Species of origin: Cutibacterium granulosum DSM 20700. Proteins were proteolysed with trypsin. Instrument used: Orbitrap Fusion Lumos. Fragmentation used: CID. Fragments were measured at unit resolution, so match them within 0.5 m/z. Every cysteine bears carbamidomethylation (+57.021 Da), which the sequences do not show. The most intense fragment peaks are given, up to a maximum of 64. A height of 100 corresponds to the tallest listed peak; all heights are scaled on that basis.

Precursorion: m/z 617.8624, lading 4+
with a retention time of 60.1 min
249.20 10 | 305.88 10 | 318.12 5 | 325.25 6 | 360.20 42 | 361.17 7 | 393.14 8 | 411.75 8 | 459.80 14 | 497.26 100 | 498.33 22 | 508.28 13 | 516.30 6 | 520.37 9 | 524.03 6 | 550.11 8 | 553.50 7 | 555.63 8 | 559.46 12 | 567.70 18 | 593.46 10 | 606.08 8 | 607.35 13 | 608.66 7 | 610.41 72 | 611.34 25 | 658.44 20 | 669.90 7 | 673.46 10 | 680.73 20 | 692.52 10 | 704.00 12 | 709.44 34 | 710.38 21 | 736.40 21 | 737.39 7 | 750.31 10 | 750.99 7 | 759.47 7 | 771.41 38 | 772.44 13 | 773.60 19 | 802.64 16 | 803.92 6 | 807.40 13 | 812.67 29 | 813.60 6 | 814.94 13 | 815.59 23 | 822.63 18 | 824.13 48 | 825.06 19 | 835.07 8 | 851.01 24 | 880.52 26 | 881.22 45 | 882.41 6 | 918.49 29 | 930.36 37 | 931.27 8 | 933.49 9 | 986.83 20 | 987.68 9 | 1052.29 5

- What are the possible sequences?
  {"RPIIIVPLRGEDWTLVLHANR": 0.99}

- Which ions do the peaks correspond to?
  y3 (360.20), y4 (497.26), y4^2+ (249.20), y5 (610.41), y5^2+ (305.88), y6 (709.44), y7 (822.63), y7^2+ (411.75), b5 (593.46), b6 (692.52), b12^2+ (680.73), b13^2+ (773.60), b14^2+ (824.13), b16^2+ (930.36), b17^2+ (986.83), y20^3+ or b7-H2O (771.41), y3 iso1 (361.17), y4 iso1 (498.33), y5 iso1 (611.34)

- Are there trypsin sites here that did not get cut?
  1 in total, after R9.

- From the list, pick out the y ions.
  y3, y4, y5, y6 and y7.